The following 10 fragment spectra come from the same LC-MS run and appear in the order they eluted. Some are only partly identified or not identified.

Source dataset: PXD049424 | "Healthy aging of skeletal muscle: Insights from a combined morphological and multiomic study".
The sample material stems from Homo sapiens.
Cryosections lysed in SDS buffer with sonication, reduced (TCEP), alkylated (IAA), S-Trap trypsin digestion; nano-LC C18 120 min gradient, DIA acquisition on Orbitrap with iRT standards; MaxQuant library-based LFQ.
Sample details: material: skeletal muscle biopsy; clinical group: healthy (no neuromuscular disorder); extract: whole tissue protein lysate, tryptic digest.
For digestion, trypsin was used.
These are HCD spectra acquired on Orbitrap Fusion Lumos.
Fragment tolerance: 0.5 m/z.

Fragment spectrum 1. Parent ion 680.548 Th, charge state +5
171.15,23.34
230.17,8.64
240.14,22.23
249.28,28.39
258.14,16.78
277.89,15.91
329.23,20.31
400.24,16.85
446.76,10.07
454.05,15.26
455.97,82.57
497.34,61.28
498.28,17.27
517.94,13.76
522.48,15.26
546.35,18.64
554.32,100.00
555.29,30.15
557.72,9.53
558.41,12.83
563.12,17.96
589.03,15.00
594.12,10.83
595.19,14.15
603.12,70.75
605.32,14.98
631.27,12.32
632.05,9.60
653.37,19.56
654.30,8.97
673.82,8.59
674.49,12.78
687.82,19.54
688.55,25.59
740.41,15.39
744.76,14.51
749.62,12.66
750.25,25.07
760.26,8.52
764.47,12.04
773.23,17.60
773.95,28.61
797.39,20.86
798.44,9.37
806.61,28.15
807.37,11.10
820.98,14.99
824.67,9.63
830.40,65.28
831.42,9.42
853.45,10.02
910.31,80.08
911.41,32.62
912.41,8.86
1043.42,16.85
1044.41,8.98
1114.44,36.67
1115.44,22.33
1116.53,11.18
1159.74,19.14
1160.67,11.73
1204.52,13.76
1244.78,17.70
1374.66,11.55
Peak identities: 910.31 y8 | 455.97 y8^2 | 1114.44 y10 +GM(ox) | 1374.66 y12 +IF | 1244.78 b21^2 | 911.41 y8+i | 1115.44 y10+i
Proposed peptide: LEEFC(cam)NLIGEDC(cam)LGLFIIFGM(ox)PGKPKDIR selected as M+1
Conf.: low, 50%

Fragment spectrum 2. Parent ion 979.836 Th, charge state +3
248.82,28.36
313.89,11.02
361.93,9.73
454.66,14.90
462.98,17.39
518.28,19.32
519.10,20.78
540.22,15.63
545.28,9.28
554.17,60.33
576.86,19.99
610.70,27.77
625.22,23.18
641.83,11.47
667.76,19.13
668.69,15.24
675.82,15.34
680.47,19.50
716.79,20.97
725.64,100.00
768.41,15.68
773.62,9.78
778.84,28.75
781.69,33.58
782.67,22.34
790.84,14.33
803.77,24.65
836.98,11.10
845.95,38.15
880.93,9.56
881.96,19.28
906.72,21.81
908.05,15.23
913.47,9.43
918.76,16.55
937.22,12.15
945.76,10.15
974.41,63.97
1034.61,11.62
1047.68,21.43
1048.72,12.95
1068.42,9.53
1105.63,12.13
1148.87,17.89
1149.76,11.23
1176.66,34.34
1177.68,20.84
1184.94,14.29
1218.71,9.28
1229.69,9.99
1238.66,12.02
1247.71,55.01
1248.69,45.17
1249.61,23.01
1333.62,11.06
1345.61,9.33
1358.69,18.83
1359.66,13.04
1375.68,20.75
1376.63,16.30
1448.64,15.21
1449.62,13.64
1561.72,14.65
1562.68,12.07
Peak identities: 803.77 y7 | 918.76 y8 +D | 1047.68 y9 +E | 1176.66 y10 +E | 1247.71 y11 +A | 1375.68 y12 +Q | 1148.87 y20^2 | 913.47 y24^3 | 906.72 b8 | 1034.61 b9 +Q | 1105.63 b10 +A | 1218.71 b11 +L | 1333.62 b12 +D | 1448.64 b13 +D | 1561.72 b14 +L | 781.69 b14^2 | 880.93 b16^2 +QA | 945.76 b17^2 +E | 1345.61 b24^2 | 1358.69 y12-NH3 | 1048.72 y9+i | 1177.68 y10+i | 1359.66 y12-NH3+i | 1376.63 y12+i | 1449.62 b13+i | 1562.68 b14+i
Proposed peptide: KALQEAHQQALDDLQAEEDKVNTLTK selected as M+1
Conf.: low, 55%
Other candidates: KALQEAHQQ(deam)ALDDLQAEEDKVNTLTK [very low, 10%]; KALQEAHQQALDDLQ(deam)AEEDKVNTLTK [very low, 10%]; KALQEAHQ(deam)QALDDLQAEEDKVNTLTK [very low, 5%]

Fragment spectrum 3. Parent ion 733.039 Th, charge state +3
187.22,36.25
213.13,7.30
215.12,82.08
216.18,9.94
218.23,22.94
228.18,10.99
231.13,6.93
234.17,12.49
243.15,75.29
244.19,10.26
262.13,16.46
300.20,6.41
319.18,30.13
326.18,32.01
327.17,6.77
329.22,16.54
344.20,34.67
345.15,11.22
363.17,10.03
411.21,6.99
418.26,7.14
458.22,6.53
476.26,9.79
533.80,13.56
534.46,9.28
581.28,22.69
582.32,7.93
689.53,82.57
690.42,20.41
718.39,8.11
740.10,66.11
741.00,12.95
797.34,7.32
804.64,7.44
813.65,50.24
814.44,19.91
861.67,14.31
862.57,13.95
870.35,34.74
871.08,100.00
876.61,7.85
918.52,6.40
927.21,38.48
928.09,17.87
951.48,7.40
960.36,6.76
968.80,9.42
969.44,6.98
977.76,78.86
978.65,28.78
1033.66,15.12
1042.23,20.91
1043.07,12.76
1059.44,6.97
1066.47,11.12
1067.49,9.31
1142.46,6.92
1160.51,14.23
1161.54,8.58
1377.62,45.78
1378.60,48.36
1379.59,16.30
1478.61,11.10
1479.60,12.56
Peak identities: 218.23 y2 +AK | 319.18 y3 +T | 418.26 y4 +V | 581.28 y5 +Y | 951.48 y8 +RVD | 476.26 y8^2 | 1066.47 y9 +D | 533.80 y9^2 | 1377.62 y12 +PVD | 689.53 y12^2 | 1478.61 y13 +T | 740.10 y13^2 | 813.65 y14^2 +F | 871.08 y15^2 +N(deam) | 927.21 y16^2 +L | 977.76 y17^2 +T | 243.15 b2 +IE | 344.20 b3 +T | 804.64 y14-H2O^2 | 918.52 y16-H2O^2 | 1033.66 y18-H2O^2 | 326.18 b3-H2O | 215.12 a2 | 1067.49 y9+i | 1378.60 y12+i | 1479.60 y13+i
Proposed peptide: IETLN(deam)FTPVDDRVDYVTAK
Conf.: medium, 70%
Other candidates: IETLNFTPVDDRVDYVTAK selected as M+1 [very low, 10%]

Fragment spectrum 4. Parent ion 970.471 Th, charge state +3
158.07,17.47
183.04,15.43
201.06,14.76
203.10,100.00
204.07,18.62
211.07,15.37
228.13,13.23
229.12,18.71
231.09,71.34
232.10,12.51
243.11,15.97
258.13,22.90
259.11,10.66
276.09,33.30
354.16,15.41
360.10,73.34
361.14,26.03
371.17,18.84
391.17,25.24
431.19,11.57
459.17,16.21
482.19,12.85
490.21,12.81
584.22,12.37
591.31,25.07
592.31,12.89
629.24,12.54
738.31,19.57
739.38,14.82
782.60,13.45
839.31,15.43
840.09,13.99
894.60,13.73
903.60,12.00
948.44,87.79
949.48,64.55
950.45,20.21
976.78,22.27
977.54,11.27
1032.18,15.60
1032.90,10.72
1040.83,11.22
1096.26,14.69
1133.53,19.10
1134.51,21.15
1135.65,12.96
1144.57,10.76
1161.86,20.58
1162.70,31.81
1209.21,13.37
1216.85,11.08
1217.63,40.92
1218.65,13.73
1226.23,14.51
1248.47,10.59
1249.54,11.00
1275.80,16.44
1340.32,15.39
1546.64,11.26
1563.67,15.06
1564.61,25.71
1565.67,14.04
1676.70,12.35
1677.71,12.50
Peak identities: 276.09 y2 +EK | 391.17 y3 +D | 490.21 y4 +V | 591.31 y5 +T | 738.31 y6 +F | 948.44 y8 +PL | 1133.53 y10 +GK | 1248.47 y11 +D | 1564.61 y14 +N(deam)SN | 839.31 y15^2 +I | 903.60 y16^2 +Q | 1040.83 y18^2 +QF | 1161.86 y20^2 +NQ | 1226.23 y21^2 +Q | 1275.80 y22^2 +V | 1340.32 y23^2 +E | 231.09 b2 +MV | 360.10 b3 +E | 459.17 b4 +V | 258.13 y2-H2O | 1546.64 y14-H2O | 894.60 y16-H2O^2 | 1032.18 y18-H2O^2 | 203.10 a2 | 431.19 a4 | 361.14 b3+i | 592.31 y5+i | 949.48 y8+i | 1565.67 y14+i
Proposed peptide: MVEVQNQQFQIN(deam)SNDGKPLFTVDEK
Conf.: very low, 35%
Other candidates: MVEVQNQQFQ(deam)INSNDGKPLFTVDEK [very low, 20%]; MVEVQNQQFQINSN(deam)DGKPLFTVDEK [very low, 15%]; MVEVQNQQ(deam)FQINSNDGKPLFTVDEK [very low, 5%]

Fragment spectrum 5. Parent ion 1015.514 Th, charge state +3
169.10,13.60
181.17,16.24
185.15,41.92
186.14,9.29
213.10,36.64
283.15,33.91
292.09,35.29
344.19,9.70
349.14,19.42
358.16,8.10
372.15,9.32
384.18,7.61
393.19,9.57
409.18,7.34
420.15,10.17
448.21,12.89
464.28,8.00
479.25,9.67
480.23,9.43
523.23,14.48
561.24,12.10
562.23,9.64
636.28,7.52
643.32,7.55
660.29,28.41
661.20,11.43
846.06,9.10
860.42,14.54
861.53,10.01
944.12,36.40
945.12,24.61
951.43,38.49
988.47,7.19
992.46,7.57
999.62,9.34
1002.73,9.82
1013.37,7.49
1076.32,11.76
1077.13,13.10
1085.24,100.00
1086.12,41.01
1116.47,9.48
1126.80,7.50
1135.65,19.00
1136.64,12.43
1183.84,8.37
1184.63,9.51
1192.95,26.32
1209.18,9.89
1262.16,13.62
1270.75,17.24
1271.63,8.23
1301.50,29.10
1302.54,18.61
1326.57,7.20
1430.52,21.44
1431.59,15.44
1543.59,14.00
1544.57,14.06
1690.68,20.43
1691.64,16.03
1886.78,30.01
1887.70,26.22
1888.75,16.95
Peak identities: 409.18 y3 +KDF | 523.23 y4 +N | 860.42 y7 +SLH | 988.47 y8 +Q | 1116.47 y9 +Q | 1301.50 y11 +GQ | 1430.52 y12 +E | 1543.59 y13 +L | 1690.68 y14 +F | 846.06 y14^2 | 1886.78 y16 +PV | 944.12 y16^2 | 1085.24 y19^2 +PGQ | 1135.65 y20^2 +T | 1270.75 y23^2 +GVN | 213.10 b2 +VI | 561.24 b5 +YQG | 1326.57 y24-NH3^2 | 358.16 b3-H2O | 185.15 a2 | 660.29 y5 or b6 | 1192.95 y21^2 or b22^2 | 861.53 y7+i | 1302.54 y11+i | 1431.59 y12+i | 1544.57 y13+i | 1691.64 y14+i | 1887.70 y16+i
Proposed peptide: VIYQGVNTPGQPVFLEGQQQSLHNKDF selected as M+1
Conf.: medium, 75%
Other candidates: VIYQ(deam)GVNTPGQPVFLEGQQQSLHNKDF [very low, 10%]

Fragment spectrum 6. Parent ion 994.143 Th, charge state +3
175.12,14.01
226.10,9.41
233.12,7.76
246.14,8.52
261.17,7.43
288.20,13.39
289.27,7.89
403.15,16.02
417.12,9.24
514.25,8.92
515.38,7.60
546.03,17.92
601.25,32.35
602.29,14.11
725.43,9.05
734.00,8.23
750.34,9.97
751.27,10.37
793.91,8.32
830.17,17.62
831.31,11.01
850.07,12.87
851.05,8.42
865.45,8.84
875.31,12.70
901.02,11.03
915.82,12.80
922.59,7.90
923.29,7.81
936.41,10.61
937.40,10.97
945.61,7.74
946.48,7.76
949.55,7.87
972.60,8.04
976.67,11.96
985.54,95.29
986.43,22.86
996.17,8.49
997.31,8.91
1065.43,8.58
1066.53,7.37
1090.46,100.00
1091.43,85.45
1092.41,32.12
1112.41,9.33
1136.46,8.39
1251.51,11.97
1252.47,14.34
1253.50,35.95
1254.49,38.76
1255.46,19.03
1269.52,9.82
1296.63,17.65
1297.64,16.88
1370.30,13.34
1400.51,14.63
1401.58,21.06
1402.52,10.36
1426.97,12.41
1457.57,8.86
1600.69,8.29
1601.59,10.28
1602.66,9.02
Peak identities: 175.12 y1 +R | 288.20 y2 +L | 417.12 y3 +E | 514.25 y4 +P | 601.25 y5 +S | 830.17 y7 +ND | 1090.46 y9 +PY | 546.03 y9^2 | 1253.50 y10 +Y | 1400.51 y11 +F | 1600.69 y13 +SL | 922.59 y15^2 +DK | 750.34 b6 | 936.41 b7 +W | 1065.43 b8 +E | 1136.46 b9 +A | 1251.51 b10 +D | 734.00 b12^2 +KS | 945.61 b15^2 +LFY | 793.91 b19^3 | 602.29 y5+i | 831.31 y7+i | 1091.43 y9+i | 1601.59 y13+i
Proposed peptide: KLYTEDWEADKSLFYPYNDSPELR selected as M+1
Conf.: medium, 80%

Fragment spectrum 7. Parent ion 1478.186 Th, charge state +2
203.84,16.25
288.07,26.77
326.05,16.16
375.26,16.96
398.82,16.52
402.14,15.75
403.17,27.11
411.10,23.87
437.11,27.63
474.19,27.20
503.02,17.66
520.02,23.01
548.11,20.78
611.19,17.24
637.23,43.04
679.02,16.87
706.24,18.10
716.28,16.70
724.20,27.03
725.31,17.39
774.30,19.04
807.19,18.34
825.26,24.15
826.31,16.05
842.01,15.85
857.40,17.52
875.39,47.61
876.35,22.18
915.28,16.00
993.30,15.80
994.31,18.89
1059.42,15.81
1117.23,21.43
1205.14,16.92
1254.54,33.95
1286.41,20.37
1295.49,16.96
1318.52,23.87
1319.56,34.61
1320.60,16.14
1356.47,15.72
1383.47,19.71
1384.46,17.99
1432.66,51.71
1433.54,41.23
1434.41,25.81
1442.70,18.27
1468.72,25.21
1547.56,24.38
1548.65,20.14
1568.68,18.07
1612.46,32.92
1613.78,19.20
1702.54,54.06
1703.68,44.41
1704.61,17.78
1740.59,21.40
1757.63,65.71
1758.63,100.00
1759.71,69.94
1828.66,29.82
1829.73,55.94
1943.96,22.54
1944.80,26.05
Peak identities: 375.26 y3 +IDK | 474.19 y4 +V | 637.23 y5 +Y | 774.30 y6 +H | 875.39 y7 +T | 1318.52 y12 | 1432.66 y13 +N | 1547.56 y14 +D | 1757.63 y16 +PL | 1943.96 y18 +DA | 1254.54 y22^2 | 288.07 b3 +AES | 611.19 b5 +C(cam)Y | 724.20 b6 +L | 825.26 b7 +T | 857.40 y7-H2O | 706.24 b6-H2O | 807.19 b7-H2O | 993.30 b8-H2O | 994.31 b8-NH3 | 1468.72 parent-H2O^2 | 826.31 b7+i | 876.35 y7+i | 1433.54 y13+i | 1548.65 y14+i | 1944.80 y18+i
Proposed peptide: AESC(cam)YLTWDAPLDNGGSEITHYVIDK selected as M+1
Conf.: low, 55%
Other candidates: AESC(cam)YLTWDAPLDN(deam)GGSEITHYVIDK [low, 40%]

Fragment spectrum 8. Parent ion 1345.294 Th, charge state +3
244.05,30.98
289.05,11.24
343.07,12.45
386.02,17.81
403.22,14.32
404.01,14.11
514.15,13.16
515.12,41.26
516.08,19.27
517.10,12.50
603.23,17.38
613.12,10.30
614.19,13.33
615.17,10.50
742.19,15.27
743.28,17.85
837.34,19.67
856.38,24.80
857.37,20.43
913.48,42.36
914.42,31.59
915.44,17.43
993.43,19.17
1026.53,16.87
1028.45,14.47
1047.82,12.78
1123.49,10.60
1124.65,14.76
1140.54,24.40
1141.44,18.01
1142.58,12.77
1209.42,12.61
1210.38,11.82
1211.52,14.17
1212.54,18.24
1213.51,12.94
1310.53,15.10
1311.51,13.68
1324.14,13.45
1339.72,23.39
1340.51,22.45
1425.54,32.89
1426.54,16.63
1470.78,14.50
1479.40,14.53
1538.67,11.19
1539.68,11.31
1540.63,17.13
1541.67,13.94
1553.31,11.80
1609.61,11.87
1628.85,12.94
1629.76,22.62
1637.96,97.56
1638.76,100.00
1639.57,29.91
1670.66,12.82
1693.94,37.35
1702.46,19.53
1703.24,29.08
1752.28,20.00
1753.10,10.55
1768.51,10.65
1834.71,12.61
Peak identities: 403.22 y3 +VER | 603.23 y5 +SI | 856.38 y8 +PGV | 913.48 y9 +G | 1026.53 y10 +L | 1212.54 y12 +AN(deam) | 1470.78 y14 +EE | 1670.66 y16 +EA | 1324.14 y24^2 | 1479.40 y26^2 +YF | 1637.96 y29^2 +PGY | 1702.46 y30^2 +E | 1752.28 y31^2 +V | 289.05 b2 +QC(cam) | 1123.49 y11-H2O | 515.12 b4-NH3 | 613.12 b5-H2O | 614.19 b5-NH3 | 386.02 b3-NH3 or y3-NH3 | 514.15 b4-H2O or y10^2 | 742.19 b6-H2O or y7-NH3 | 914.42 y9+i | 1213.51 y12+i
Proposed peptide: QC(cam)NEVEPGYYFATLDHYLYEAEEAN(deam)LGPGVSIVER
Conf.: fairly high, 85%

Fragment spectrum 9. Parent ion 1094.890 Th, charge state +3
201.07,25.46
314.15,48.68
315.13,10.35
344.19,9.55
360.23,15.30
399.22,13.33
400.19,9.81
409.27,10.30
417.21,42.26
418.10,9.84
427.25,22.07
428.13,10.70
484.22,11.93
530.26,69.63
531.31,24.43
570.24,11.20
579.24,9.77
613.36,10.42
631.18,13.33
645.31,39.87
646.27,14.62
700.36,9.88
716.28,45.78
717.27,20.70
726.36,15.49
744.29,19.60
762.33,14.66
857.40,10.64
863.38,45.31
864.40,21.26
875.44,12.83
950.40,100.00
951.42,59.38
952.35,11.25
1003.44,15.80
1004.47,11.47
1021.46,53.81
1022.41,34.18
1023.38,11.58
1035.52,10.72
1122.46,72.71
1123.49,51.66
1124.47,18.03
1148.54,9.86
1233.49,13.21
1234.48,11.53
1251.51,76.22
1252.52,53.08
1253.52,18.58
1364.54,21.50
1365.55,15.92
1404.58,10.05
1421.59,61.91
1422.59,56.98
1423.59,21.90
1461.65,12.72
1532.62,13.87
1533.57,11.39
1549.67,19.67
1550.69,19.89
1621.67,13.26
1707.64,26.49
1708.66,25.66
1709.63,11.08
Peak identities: 360.23 y3 +GQR | 417.21 y4 +G | 530.26 y5 +L | 645.31 y6 +D | 716.28 y7 +A | 863.38 y8 +F | 950.40 y9 +S | 1021.46 y10 +A | 1122.46 y11 +T | 1251.51 y12 +E | 1364.54 y13 +L | 1421.59 y14 +G | 1550.69 y15 +Q(deam) | 1621.67 y16 +A | 201.07 b2 +EA | 314.15 b3 +L | 427.25 b4 +I | 762.33 b7 +STF | 875.44 b8 +L | 1461.65 b14 | 1233.49 y12-H2O | 1404.58 y14-NH3 | 409.27 b4-H2O | 744.29 b7-H2O | 857.40 b8-H2O | 399.22 a4 or y4-H2O | 1003.44 b9 or y10-H2O | 1532.62 y15-H2O or y30-H2O^2 | 418.10 y4+i | 531.31 y5+i | 646.27 y6+i | 717.27 y7+i | 864.40 y8+i | 951.42 y9+i | 1022.41 y10+i | 1123.49 y11+i | 1252.52 y12+i | 1365.55 y13+i | 1422.59 y14+i
Proposed peptide: EALISTFLQGTTQAISAQ(deam)GLETASFADLGGQR
Conf.: very low, 35%
Other candidates: EALISTFLQGTTQAISAQGLETASFADLGGQR selected as M+1 [very low, 35%]; EALISTFLQ(deam)GTTQAISAQGLETASFADLGGQR [very low, 15%]; EALISTFLQGTTQ(deam)AISAQGLETASFADLGGQR [very low, 5%]

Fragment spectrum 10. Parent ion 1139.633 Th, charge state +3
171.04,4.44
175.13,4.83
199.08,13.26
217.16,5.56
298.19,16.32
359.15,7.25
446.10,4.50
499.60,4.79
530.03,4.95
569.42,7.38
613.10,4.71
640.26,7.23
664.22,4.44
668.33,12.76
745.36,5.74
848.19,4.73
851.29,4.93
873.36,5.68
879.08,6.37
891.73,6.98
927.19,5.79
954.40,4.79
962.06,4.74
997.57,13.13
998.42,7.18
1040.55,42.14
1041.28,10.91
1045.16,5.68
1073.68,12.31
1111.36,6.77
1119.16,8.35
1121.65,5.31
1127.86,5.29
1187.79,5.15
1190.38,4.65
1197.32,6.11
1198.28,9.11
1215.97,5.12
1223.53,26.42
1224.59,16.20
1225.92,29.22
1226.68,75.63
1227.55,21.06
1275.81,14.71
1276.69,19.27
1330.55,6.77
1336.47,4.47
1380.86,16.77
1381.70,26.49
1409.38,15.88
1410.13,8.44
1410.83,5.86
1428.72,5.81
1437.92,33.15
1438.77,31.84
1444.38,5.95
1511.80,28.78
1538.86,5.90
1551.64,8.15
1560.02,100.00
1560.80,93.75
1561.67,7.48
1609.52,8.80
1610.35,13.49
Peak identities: 175.13 y1 +R | 997.57 y9 | 1223.53 y11 +PE | 1045.16 y19^2 | 1225.92 y23^2 | 1275.81 y24^2 +V | 1380.86 y26^2 +PL | 1409.38 y27^2 +G | 1437.92 y28^2 +G | 1511.80 y29^2 +F | 1560.02 y30^2 +P | 1609.52 y31^2 +V | 1073.68 y31^3 | 199.08 b2 +TP | 298.19 b3 +V | 171.04 a2 | 1040.55 b21^2 or y30^3 | 998.42 y9+i | 1224.59 y11+i
Proposed peptide: TPVPFGGPLVGGTFPRPGTPFIPEPLSGLELLR selected as M+1
Conf.: fairly high, 90%